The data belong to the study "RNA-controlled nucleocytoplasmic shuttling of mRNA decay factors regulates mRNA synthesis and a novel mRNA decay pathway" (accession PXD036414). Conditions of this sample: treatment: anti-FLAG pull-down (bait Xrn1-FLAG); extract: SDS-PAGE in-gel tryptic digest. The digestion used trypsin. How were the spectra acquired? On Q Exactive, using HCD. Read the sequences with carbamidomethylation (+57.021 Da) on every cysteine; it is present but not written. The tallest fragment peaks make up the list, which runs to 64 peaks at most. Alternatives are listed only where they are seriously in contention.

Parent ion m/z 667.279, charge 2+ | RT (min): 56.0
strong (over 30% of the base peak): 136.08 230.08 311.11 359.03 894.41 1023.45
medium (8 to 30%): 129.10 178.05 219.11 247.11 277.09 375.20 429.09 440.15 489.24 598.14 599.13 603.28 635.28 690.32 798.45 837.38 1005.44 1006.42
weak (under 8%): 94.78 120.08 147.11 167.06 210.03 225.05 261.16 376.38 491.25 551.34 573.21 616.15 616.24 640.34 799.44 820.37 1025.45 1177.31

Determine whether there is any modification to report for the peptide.
Yes, list oxidation on M2.

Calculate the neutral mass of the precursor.
Using (m/z − 1.00728) × 2, the mass is 1332.543 Da.

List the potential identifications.
1. YM(+15.99)EGFSNNNNK [very high]

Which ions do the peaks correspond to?
120.08 [Imm-F], 129.10 [y1-18], 136.08 [Imm-Y], 147.11 [y1], 247.11 [b2-64], 261.16 [y2], 277.09 [int. M(+15.99)E], 311.11 [b2], 375.20 [y3], 440.15 [b3], 489.24 [y4], 603.28 [y5], 635.28 [parent-64^2], 690.32 [y6], 837.38 [y7], 894.41 [y8], 1005.44 [y9-18], 1006.42 [y9-17], 1023.45 [y9]

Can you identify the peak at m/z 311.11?
That's b2 at m/z 311.11, in other words the first 2 residues (YM), charge 1+.

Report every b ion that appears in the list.
b2 and b3.

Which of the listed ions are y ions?
y1, y2, y3, y4, y5, y6, y7, y8 and y9.

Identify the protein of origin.
Serine/threonine-protein kinase KSP1 (KSP1, P38691), residues 534 to 544.